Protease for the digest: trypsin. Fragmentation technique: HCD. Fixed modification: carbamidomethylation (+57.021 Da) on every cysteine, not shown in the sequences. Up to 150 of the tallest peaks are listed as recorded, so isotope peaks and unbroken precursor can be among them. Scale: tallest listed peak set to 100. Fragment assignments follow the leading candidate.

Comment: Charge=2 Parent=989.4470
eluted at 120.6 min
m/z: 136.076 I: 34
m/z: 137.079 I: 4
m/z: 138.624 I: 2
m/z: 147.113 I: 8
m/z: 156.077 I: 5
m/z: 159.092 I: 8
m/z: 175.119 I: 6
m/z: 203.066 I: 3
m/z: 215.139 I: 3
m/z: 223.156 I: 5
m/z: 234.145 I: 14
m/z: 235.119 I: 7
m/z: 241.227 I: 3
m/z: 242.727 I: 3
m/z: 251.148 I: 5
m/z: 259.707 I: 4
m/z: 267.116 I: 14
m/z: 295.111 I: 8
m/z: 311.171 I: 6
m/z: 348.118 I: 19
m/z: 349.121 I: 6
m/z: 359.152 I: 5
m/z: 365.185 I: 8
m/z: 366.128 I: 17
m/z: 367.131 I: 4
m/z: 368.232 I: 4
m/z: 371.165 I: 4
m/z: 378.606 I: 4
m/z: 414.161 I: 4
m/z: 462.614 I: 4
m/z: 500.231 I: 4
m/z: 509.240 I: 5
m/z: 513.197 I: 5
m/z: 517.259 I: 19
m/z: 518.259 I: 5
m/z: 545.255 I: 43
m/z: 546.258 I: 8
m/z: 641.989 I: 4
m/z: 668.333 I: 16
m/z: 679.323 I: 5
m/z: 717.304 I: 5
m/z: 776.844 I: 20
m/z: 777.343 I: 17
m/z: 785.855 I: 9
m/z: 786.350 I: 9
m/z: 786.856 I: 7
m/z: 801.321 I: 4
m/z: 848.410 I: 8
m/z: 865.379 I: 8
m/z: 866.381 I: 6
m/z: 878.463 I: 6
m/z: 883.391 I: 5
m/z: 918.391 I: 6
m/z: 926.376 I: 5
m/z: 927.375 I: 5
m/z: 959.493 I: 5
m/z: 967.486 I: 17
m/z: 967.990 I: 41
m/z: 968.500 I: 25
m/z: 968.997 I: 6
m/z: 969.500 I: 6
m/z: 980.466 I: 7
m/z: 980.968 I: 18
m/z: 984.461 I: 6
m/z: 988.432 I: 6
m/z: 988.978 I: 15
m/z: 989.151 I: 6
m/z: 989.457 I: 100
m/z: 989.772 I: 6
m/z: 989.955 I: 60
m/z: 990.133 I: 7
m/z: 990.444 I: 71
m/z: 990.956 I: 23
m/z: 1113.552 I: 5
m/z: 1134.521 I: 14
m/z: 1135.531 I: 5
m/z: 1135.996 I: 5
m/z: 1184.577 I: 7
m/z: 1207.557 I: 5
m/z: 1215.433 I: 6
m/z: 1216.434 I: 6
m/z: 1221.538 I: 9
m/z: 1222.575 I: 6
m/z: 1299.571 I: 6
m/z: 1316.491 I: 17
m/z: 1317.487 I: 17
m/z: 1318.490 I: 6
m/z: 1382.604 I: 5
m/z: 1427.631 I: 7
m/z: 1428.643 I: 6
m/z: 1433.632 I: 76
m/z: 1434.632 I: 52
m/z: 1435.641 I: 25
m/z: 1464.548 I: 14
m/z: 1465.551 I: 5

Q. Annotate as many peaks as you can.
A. y1 = 147.11 | y2 = 234.15 | y3 = 365.19 | y5 = 679.32 | y7 = 865.38 | y10 = 1134.52 | y11 = 1221.54 | y13 = 1433.63 | y14^2 = 785.86 | b2 = 295.11 | b4 = 545.26 | b12 = 1299.57 | b13 = 1427.63 | y14-18^2 = 776.84 | a2 = 267.12 | a4 = 517.26 | IH-28 internal = 223.16 | HP internal = 235.12 | IH internal = 251.15 | imm(Y) = 136.08 | imm(W) = 159.09 | imm(Y) iso1 = 137.08 | a4 iso1 = 518.26 | b4 iso1 = 546.26 | y14-18^2 iso1 = 777.34 | y14^2 iso1 = 786.35 | y14^2 iso2 = 786.86 | y7 iso1 = 866.38 | y10 iso1 = 1135.53 | b13 iso1 = 1428.64 | y13 iso1 = 1434.63 | y13 iso2 = 1435.64

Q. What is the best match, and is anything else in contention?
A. MYIHPDSPATGEQWMSK, 98%
Likely also present: DSYFFTCECQECTTK/2 at m/z 988.38, with b2 = 203.07 | b3 = 366.13 | y4 = 509.24 | b4 = 513.20 | y7 = 926.38 | y10 = 1316.49